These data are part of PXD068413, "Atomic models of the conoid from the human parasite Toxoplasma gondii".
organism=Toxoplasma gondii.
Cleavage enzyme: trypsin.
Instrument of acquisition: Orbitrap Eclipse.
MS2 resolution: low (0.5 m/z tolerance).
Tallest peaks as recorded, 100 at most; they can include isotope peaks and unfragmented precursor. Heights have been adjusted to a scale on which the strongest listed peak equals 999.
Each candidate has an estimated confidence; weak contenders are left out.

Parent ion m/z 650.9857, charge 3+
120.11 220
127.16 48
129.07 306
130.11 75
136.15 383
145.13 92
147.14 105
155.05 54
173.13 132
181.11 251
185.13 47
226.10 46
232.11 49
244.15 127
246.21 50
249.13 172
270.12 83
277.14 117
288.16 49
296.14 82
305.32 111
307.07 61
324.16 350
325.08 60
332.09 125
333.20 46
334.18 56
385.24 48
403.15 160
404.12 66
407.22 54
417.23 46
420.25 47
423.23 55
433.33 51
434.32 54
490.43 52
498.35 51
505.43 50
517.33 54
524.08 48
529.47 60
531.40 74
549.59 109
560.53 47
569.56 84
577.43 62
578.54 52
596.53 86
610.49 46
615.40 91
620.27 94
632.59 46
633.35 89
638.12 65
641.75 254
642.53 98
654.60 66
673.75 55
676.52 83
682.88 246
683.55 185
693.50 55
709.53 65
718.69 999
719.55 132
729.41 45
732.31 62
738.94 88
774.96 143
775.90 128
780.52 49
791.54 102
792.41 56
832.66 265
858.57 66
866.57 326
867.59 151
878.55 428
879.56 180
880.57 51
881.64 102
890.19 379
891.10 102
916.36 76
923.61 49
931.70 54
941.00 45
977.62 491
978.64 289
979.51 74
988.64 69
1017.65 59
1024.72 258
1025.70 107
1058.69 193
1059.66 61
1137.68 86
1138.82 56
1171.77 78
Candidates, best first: {"ATDDIAGGRYPTLAEDGTK": "almost certain"}
PTMs: none
Chemical formula: C82H131N23O32
Calculated monoisotopic mass: 1949.9330 Da
Precursor error: +1.1 ppm
Intensity explained: 30%
Cleavages seen: 9 of 18
Source protein: Uncharacterized protein (TGME49_252990, S8F7M6)
Precursor neutral mass: 1949.935 Da
Order not shown by the fragments: A1-T2, G7-L13, A14-E15, G17-T18
Ions assigned:
129.07,y1-18
136.15,Y immonium
145.13,a2
147.14,y1
155.05,b2-18
173.13,b2
270.12,b3-18
305.32,y3
403.15,b4
420.25,y4
620.27,y6
682.88,y13(2+)
718.69,y14(2+)
774.96,y15(2+)
832.66,y16(2+)
890.19,y17(2+)